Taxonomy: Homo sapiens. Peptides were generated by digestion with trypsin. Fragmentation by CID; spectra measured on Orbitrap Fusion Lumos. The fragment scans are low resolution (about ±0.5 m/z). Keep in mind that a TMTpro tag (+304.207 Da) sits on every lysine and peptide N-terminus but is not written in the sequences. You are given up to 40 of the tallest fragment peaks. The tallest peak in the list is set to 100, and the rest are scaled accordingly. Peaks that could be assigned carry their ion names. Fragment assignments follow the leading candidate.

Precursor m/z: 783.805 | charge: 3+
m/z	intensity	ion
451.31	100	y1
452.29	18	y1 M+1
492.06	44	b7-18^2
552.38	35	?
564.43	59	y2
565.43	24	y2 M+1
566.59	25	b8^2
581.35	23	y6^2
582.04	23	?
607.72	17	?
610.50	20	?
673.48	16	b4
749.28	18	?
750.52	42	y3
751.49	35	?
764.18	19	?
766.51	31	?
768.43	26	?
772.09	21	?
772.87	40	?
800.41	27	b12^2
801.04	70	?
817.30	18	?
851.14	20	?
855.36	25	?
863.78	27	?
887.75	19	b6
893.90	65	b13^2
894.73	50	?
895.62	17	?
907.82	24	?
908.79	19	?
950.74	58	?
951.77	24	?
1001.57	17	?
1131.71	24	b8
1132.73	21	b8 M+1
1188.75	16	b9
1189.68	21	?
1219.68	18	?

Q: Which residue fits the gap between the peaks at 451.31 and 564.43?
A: Gap of 113.12 observed, consistent with residue mass 113.08 for leucine or isoleucine (L/I).

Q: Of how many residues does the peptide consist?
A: Number of residues: 15.

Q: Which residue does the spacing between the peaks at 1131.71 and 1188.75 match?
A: The spacing comes out at 57.04. That corresponds to glycine (G), residue mass 57.02.

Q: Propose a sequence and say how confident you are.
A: IIAAITLMGPQWWLK
How sure: 0.99

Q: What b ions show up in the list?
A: b4, b6, b8, b9, b12 and b13.

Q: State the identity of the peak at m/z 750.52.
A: Ion y3 is the peak at m/z 750.52: the last 3 residues (WLK), charge 1+.